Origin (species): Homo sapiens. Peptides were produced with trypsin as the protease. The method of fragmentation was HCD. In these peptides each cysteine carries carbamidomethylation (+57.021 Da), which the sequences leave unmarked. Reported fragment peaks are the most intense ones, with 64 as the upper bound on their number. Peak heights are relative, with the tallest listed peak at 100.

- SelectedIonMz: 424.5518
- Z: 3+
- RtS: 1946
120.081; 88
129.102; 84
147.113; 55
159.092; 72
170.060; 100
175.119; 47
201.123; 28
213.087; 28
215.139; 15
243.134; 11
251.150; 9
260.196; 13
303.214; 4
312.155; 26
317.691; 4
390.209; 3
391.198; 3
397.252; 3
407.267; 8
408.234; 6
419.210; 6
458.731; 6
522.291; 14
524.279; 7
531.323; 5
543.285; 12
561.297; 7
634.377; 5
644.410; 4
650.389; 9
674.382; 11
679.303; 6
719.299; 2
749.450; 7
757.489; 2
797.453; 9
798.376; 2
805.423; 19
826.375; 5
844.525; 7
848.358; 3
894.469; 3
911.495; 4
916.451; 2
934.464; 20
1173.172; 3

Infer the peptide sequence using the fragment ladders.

The uncharged mass of the precursor at m/z 424.5518 (3+) is 1270.634 Da.

Here is the y series, read from the C-terminus and starting from water plus a proton (19.018):
y1 147.113: +128.095 = K
y2 260.196: +113.083 = L/I
y3 407.267: +147.071 = F
y4 522.291: +115.024 = D
y5 650.389: +128.098 = K
y6 797.453: +147.064 = F
y7 911.495: +114.042 = N
From the last y ion up to MH+: 360.15 = a gap that this step does not resolve

Putting the steps together: <gap 360.15>NFKDFLK. This is not a full sequence. Any L could be I.

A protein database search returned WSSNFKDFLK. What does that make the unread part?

WSS weighs 360.143, for the gap of 360.15.
Total: 1270.635 Da calculated, 1270.634 Da from the precursor.

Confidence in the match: firm, 99%
Assignments:
m/z 120.08: imm F
m/z 129.10: y1-18
m/z 147.11: y1
m/z 159.09: imm W
m/z 260.20: y2
m/z 391.20: int FKD
m/z 407.27: y3
m/z 522.29: y4
m/z 543.29: y9(2+)
m/z 650.39: y5
m/z 797.45: y6
m/z 848.36: b7-17
m/z 894.47: y7-17
m/z 911.50: y7